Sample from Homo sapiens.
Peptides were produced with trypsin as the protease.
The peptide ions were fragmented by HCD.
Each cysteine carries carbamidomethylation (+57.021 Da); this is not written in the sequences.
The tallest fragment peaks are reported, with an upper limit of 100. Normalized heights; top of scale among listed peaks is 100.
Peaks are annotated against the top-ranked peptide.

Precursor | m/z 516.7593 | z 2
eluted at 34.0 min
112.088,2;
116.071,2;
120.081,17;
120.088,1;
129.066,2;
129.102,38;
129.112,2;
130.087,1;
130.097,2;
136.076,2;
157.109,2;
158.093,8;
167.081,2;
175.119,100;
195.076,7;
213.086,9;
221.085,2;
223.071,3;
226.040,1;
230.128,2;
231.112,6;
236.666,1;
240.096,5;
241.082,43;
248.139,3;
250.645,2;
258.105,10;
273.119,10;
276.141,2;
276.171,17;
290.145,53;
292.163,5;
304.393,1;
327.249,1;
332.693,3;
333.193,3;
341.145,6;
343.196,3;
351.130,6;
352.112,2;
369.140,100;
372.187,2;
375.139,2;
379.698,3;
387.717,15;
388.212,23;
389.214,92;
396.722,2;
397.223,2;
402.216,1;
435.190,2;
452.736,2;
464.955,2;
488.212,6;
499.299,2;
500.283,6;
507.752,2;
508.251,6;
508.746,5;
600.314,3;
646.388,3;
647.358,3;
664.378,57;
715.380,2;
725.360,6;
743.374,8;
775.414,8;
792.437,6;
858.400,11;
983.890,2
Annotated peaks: y1 175.119 | y2 290.145 | y3 389.214 | y5 664.378 | y5^2 332.693 | y6 792.437 | y6^2 396.722 | b2 241.082 | b3 369.140 | b6 743.374 | b6^2 372.187 | b7 858.400 | y1-H2O 157.109 | y1-NH3 158.093 | y2-NH3 273.119 | y4-H2O 499.299 | y4-NH3 500.283 | y4-NH3^2 250.645 | y6-NH3 775.414 | y6-H2O^2 387.717 | y6-NH3^2 388.212 | b2-H2O 223.071 | b3-H2O 351.130 | b3-NH3 352.112 | b6-H2O 725.360 | a2 213.086 | a3 341.145 | a6 715.380 | precursor-H2O^2 507.752 | precursor-NH3^2 508.251 | internal-FK 276.171 | internal-KVD 343.196 | immonium R-NH3 112.088 | immonium F 120.081
Ranked matches:
1) [Gln->pyro-Glu]-QEQFKVDR [0.98]
Mods: cyclisation to pyroglutamate on the N-terminus
Theoretical neutral mass: 1031.5036 Da
Precursor mass error: +0.4 ppm
Explained intensity: 82%
Measured neutral mass: 1031.504 Da